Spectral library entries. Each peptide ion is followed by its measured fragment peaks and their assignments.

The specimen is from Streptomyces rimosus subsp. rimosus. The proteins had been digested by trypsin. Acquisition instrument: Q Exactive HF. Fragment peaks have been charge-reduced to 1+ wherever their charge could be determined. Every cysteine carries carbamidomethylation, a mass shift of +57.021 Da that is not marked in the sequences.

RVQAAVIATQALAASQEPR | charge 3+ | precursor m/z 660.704
{147.113, 13.2}
{155.082, 18.6}
{156.077, 9.7}
{169.134, 14.8}
{171.149, 8.6}
{175.120, 37.6} <y1>
{182.130, 10.0}
{183.113, 16.1}
{185.129, 15.5} <int(IA)>
{185.165, 11.0}
{187.072, 32.0}
{191.087, 13.9}
{199.145, 19.5}
{200.140, 25.2} <int(VQ-CO)>
{201.125, 11.0}
{227.103, 9.4} <int(EP)>
{228.135, 11.7} <int(VQ)>
{230.114, 21.0} <int(TQ)>
{253.129, 8.8}
{255.148, 10.5} <y2-NH3>
{268.166, 9.8}
{272.173, 54.9} <y2>
{300.157, 8.6}
{301.154, 10.2} <int(ATQ)>
{314.171, 17.4}
{347.205, 13.1}
{366.178, 24.6}
{397.173, 18.0}
{413.241, 30.6}
{455.281, 8.8}
{465.248, 15.2}
{480.216, 10.8}
{526.316, 12.0} <b5>
{616.304, 65.6} <y5>
{625.380, 95.5} <b6>
{642.341, 11.6}
{643.335, 23.4}
{646.326, 9.4}
{680.293, 39.2}
{687.344, 67.8} <y6>
{701.360, 53.6}
{717.368, 11.8}
{729.385, 16.9}
{738.465, 77.0} <b7>
{758.380, 100.0} <y7>
{793.376, 13.4}
{794.378, 14.1}
{809.502, 71.0} <b8>
{814.446, 9.0}
{842.468, 9.6}
{871.466, 59.1} <y8>
{892.541, 36.4} <b9-H2O>
{906.471, 14.8}
{910.550, 36.1} <b9>
{937.529, 9.4}
{942.502, 58.5} <y9>
{1020.604, 16.6} <b10-H2O>
{1028.528, 15.6}
{1038.608, 15.4} <b10>
{1092.529, 27.5}
{1109.646, 64.7} <b11>
{1237.652, 21.5}
{1301.647, 35.2}
{1604.787, 29.8}
Confidence: 0.99

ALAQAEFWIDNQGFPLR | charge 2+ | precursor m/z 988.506
{155.082, 5.7}
{157.134, 11.7} <a2>
{159.092, 26.4} <imm(W)>
{169.097, 4.4}
{175.119, 10.7} <y1>
{185.129, 17.7} <b2>
{200.103, 9.0}
{256.166, 4.6} <b3>
{258.162, 6.3}
{268.165, 6.4}
{271.142, 4.0} <int(AQA)>
{286.154, 4.5}
{288.135, 5.2}
{323.173, 8.5}
{327.168, 3.7}
{334.139, 3.7}
{341.181, 6.7}
{345.224, 10.7}
{369.192, 27.1}
{385.257, 15.9} <y3>
{387.203, 18.1}
{396.225, 9.2}
{418.267, 5.5}
{433.211, 6.4}
{458.275, 6.2}
{486.270, 9.8}
{531.287, 7.6}
{543.297, 9.4}
{589.348, 7.0} <y5>
{615.327, 3.8}
{642.371, 6.0}
{771.481, 7.6}
{772.486, 14.5}
{801.394, 5.3}
{830.440, 4.3}
{831.447, 21.9} <y7>
{913.453, 3.9}
{946.476, 20.3} <y8>
{959.478, 4.3}
{984.496, 4.3}
{993.491, 9.1}
{994.494, 28.0}
{1013.579, 7.0}
{1039.523, 5.9}
{1056.534, 100.0}
{1059.559, 25.1} <y9>
{1155.604, 20.9}
{1164.598, 18.8}
{1245.640, 32.7} <y10>
{1263.667, 8.7}
{1285.650, 9.9}
{1337.757, 3.7}
{1341.668, 41.3}
{1392.709, 29.7} <y11>
{1410.736, 7.6}
{1489.738, 50.7}
{1503.745, 4.3} <y12-H2O>
{1516.868, 8.0}
{1521.754, 22.4} <y12>
{1588.807, 8.7}
{1592.788, 21.2} <y13>
{1609.802, 5.3}
{1805.952, 8.4}
{1975.016, 35.6}
Confidence: 0.99